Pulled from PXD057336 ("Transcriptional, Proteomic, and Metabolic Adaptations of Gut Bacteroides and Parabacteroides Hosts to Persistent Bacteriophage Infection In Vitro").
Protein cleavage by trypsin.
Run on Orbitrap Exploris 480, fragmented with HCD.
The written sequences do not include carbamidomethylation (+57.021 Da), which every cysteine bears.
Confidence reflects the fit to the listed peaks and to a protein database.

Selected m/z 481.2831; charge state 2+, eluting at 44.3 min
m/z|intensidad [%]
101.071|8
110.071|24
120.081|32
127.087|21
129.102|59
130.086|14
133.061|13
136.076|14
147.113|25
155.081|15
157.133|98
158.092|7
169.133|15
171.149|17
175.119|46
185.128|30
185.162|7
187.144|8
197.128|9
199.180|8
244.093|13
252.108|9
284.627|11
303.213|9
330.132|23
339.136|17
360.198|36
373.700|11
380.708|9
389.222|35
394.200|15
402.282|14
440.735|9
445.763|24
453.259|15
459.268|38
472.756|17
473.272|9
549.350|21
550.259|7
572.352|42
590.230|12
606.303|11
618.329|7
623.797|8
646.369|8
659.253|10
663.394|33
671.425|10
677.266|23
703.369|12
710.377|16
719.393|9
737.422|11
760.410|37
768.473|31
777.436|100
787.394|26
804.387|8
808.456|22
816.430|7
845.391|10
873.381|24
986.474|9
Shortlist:
* ALNNFVKR [99%]
Precursor error: +1.2 ppm
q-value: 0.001
Measured neutral mass: 960.552 Da
Order taken from the database: none
Peaks accounted for: 175.119 = y1, 303.213 = y2, 402.282 = y3, 549.350 = y4, 663.394 = y5, 777.436 = y6, 389.222 = y6(2+), 445.763 = y7(2+), 185.128 = b2, 158.092 = y1-NH3, 646.369 = y5-NH3, 760.410 = y6-NH3, 380.708 = y6-NH3(2+), 157.133 = a2, 120.081 = immonium F